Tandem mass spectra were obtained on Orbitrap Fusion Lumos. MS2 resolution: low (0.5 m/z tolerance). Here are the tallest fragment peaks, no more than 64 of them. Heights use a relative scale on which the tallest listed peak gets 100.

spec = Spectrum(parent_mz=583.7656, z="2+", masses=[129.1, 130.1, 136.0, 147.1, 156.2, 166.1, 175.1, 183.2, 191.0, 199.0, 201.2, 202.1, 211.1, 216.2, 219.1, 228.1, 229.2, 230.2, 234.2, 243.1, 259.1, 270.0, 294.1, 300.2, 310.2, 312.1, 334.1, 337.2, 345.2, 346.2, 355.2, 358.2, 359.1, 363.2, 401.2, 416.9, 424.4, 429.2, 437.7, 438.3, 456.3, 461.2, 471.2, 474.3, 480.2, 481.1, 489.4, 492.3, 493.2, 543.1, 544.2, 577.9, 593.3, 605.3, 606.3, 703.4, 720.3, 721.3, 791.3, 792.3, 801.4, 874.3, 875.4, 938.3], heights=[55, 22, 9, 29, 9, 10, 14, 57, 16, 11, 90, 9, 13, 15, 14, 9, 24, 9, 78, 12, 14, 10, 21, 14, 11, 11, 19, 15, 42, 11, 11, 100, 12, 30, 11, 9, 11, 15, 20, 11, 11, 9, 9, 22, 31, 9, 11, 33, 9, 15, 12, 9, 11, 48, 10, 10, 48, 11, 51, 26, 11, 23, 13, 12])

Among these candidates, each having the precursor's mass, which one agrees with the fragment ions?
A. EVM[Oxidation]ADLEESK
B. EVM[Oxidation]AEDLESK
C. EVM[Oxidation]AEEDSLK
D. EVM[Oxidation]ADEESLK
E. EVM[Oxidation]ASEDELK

Final answer: A, EVM[Oxidation]ADLEESK.

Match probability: 0.99
Annotated peaks:
* 147.1 = y1
* 234.2 = y2
* 363.2 = y3
* 492.3 = y4
* 605.3 = y5
* 720.3 = y6
* 791.3 = y7
* 938.3 = y8
* 229.2 = b2
* 129.1 = y1-H2O
* 345.2 = y3-H2O
* 211.1 = b2-H2O
* 358.2 = b3-H2O
* 429.2 = b4-H2O
* 201.2 = a2
* 359.1 = b3-H2O isotope
* 493.2 = y4 isotope
* 606.3 = y5 isotope
* 721.3 = y6 isotope
* 792.3 = y7 isotope